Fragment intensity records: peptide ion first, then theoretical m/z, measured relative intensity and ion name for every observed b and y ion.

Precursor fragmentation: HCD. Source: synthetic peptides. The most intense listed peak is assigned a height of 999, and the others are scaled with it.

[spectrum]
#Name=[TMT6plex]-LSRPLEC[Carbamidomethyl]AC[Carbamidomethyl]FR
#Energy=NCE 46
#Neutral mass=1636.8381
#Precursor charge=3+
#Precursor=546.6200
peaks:
    175.119 999 (y1)
    293.697 134 (b3^2+)
    322.187 207 (y2)
    343.254 621 (b1)
    398.766 85 (b5^2+)
    430.286 329 (b2)
    463.287 426 (b6^2+)
    482.218 195 (y3)
    526.736 37 (y8^2+)
    543.302 268 (b7^2+)
    553.255 317 (y4)
    578.821 97 (b8^2+)
    586.387 85 (b3)
    713.286 512 (y5)
    842.328 439 (y6)
    955.412 183 (y7)
    1052.465 658 (y8)

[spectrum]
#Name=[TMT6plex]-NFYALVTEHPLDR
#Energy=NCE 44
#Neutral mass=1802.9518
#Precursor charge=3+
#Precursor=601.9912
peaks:
    175.119 480 (y1)
    250.645 20 (y4^2+)
    290.146 60 (y2)
    319.174 60 (y5^2+)
    344.213 280 (b1)
    403.230 50 (y3)
    434.220 10 (y7^2+)
    491.282 669 (b2)
    500.283 699 (y4)
    637.342 250 (y5)
    654.345 729 (b3)
    725.382 999 (b4)
    766.384 70 (y6)
    838.466 330 (b5)
    867.432 150 (y7)
    937.534 60 (b6)
    966.500 50 (y8)
    1038.582 10 (b7)
    1079.584 20 (y9)
    1150.621 20 (y10)

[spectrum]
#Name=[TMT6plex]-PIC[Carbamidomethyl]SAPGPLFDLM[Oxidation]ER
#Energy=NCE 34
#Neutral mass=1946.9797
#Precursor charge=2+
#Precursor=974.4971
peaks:
    175.119 430 (y1)
    304.162 90 (y2)
    327.223 40 (b1)
    440.307 500 (b2)
    451.197 20 (y3)
    564.281 370 (y4)
    600.338 270 (b3)
    679.308 20 (y5)
    687.370 480 (b4)
    758.407 999 (b5)
    855.460 20 (b6)
    912.481 160 (b7)
    1036.513 20 (y8)
    1093.535 20 (y9)
    1122.618 60 (b9)
    1190.587 130 (y10)
    1261.625 30 (y11)
    1269.686 40 (b10)
    1348.657 30 (y12)
    1384.713 180 (b11)
    1497.797 20 (b12)
    1508.687 20 (y13)

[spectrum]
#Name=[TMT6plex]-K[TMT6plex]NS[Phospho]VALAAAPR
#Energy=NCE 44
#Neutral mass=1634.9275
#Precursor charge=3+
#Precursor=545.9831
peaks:
    175.119 999 (y1)
    272.172 220 (y2)
    294.218 110 (b1^2+)
    343.209 80 (y3)
    351.239 150 (b2^2+)
    414.246 120 (y4)
    485.283 180 (y5)
    519.791 60 (b5^2+)
    576.333 30 (b6^2+)
    587.428 20 (b1)
    598.367 210 (y6)
    669.404 190 (y7)
    768.473 80 (y8)
    1222.696 20 (b7)

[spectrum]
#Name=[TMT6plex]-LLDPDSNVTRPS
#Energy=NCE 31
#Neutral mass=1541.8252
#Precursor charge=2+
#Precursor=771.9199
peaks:
    203.103 80 (y2)
    343.254 240 (b1)
    359.204 10 (y3)
    456.338 130 (b2)
    460.251 20 (y4)
    559.320 10 (y5)
    571.365 999 (b3)
    670.872 220 (b10^2+)
    673.363 10 (y6)
    719.399 20 (b11^2+)
    760.395 290 (y7)
    783.445 170 (b5)
    870.477 10 (b6)
    972.474 480 (y9)
    984.520 30 (b7)
    1083.588 20 (b8)
    1087.501 40 (y10)
    1200.585 50 (y11)

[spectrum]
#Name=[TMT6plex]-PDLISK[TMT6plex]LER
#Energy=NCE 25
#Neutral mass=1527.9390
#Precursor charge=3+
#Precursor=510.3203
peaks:
    175.119 529 (y1)
    304.162 10 (y2)
    387.755 10 (y4^2+)
    431.271 30 (y5^2+)
    442.250 579 (b2)
    487.813 30 (y6^2+)
    544.355 999 (y7^2+)
    555.334 110 (b3)
    556.858 190 (b6^2+)
    601.869 30 (y8^2+)
    613.400 140 (b7^2+)
    668.418 30 (b4)
    677.921 919 (b8^2+)
    861.536 10 (y5)